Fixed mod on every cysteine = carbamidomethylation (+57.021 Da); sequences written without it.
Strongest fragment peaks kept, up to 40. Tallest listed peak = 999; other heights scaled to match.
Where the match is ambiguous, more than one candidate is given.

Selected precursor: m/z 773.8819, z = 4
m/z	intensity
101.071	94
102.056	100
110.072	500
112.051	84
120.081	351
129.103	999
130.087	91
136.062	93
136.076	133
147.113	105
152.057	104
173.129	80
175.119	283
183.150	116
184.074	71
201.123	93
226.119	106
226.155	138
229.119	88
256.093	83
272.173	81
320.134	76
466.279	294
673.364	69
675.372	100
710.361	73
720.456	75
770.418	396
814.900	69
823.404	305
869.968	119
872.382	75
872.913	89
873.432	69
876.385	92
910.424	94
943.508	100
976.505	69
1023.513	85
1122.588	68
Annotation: 175.119 y1 +R; 673.364 y6; 770.418 y7 +P; 872.382 y15^2; 910.424 b9; 1023.513 b10 +L; 1122.588 b11 +V; 675.372 b13^2 +KV; 873.432 b24^3; 976.505 y9-H3PO4; 710.361 y13-H3PO4^2; 823.404 y15-H3PO4^2; 256.093 b3-H2O; 943.508 b18-H2O^2; 102.056 imm(E); 110.072 imm(H)
Peptide matches:
#1 DGTEPKPANLVKVPEAEKDHS(+79.97)PPTVNSR | probable, 90%
Mods: phosphorylation on S21
Formula: C129H211N38O48P
Intensity explained: 40%
Bond coverage: 8 of 27
Protein's organism: Neurospora crassa
Neutral mass: 3091.498 Da
Order not fixed by the main ion series: D1-N9, K12-V13, P14-S21, P23-T24, V25-S27

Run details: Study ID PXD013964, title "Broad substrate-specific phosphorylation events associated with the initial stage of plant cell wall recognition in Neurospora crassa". Biological source: Neurospora crassa. Protease: trypsin. For these measurements the instrument was Q Exactive.